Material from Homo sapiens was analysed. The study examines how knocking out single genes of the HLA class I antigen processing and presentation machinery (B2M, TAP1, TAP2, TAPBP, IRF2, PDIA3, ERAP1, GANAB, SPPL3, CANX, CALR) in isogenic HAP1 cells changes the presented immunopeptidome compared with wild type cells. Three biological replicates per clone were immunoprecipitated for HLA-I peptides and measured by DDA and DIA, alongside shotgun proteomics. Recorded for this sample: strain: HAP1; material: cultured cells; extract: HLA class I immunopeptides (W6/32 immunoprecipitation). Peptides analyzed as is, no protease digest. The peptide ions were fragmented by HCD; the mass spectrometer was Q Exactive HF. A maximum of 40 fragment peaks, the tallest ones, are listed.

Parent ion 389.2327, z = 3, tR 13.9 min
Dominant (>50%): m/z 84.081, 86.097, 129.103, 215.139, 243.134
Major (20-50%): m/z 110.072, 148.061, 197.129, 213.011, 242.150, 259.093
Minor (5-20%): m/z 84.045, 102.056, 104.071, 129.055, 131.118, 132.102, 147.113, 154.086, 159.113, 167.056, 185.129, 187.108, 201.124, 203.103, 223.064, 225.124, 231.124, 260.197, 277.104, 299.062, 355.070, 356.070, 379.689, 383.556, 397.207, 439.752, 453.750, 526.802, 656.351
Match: REQNKHIKL
Conf.: 0.98
Lower-ranked matches: -
Theoretical neutral mass: 1164.6727 Da
Error: +3.0 ppm
Intensity explained: 30%
Bond coverage: 4 of 8
From protein: Coiled-coil domain-containing protein 15 (CCDC15, Q0P6D6)
Residues: 711-719
Taxon: Homo sapiens
Measured neutral mass: 1164.676 Da
Annotation: 132.102: y1+ +L; 260.197: y2+ +K; 656.351: b5+; 397.207: b6++ +H; 453.750: b7++ +I; 383.556: prec-NH3+++; 84.045: imm(E-H2O); 84.081: imm(K-NH3); 86.097: imm(L/I); 102.056: imm(E); 110.072: imm(H)